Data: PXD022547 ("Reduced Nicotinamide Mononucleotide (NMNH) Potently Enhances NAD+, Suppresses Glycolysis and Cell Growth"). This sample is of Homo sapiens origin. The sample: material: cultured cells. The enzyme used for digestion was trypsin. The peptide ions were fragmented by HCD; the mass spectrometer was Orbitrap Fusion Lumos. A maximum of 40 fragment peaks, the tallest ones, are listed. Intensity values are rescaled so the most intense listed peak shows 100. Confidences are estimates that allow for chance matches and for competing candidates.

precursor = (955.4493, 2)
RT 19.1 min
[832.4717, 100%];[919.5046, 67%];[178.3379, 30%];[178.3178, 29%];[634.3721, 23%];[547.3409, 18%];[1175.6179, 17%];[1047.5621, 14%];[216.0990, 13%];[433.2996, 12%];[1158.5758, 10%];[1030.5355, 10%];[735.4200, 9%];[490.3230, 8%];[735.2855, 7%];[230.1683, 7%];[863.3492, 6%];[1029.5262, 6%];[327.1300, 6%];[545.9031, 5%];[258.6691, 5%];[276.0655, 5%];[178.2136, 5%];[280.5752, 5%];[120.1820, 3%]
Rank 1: SQSSDTEQQSPTSGGGK[TMT6plex], 99%
Calculated monoisotopic mass: 1908.8864 Da
Error: -1.2 ppm
Share of listed intensity explained: 77%
Bond coverage: 10 of 16
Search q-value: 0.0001
Measured neutral mass: 1908.884 Da
Annotation: b2 at 216.0990, cleaved tag at 230.1683, y2 at 433.2996, y3 at 490.3230, y4 at 547.3409, y5 at 634.3721, b7 at 735.2855, y6 at 735.4200, y7 at 832.4717, b8 at 863.3492, y8 at 919.5046, y9-17 at 1030.5355, y9 at 1047.5621, y10-17 at 1158.5758, y10 at 1175.6179